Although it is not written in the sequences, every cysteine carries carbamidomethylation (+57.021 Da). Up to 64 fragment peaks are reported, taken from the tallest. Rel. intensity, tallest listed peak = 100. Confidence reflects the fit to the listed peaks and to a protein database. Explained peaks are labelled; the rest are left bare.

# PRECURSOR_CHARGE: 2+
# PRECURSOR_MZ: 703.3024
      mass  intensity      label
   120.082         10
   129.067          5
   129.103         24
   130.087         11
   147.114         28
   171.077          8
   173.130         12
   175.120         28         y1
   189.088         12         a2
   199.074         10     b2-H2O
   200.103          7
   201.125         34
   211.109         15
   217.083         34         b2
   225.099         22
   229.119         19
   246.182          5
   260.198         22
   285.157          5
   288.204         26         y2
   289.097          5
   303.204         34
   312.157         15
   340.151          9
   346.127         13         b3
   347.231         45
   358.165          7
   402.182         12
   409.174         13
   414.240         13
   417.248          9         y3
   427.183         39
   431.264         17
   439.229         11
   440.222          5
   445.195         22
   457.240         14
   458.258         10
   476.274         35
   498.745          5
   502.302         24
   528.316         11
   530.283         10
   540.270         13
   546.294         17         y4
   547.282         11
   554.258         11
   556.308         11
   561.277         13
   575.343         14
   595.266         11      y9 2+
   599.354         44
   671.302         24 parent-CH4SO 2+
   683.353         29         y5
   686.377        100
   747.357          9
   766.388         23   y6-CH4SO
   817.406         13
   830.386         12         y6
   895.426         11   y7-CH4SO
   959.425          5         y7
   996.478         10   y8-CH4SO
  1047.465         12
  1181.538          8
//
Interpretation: TDETEM(ox)HEELR
Confidence: secure
Not ruled out: nothing close
Modifications: oxidation on M6 | Formula: C55H88N16O25S | Error: +5.3 ppm | Explained intensity: 24% | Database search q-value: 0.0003 | Order not fixed by the main ion series: T1-D2

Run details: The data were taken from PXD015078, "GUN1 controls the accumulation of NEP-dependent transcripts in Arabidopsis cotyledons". Sample from Arabidopsis thaliana. Recorded for this sample: strain: Col-0; genotype: wild type; material: seedlings (cotyledons); treatment: lincomycin; time: 6 days after sowing; extract: soluble protein fraction. Protease for the digest: trypsin. The peptides were measured on Q Exactive.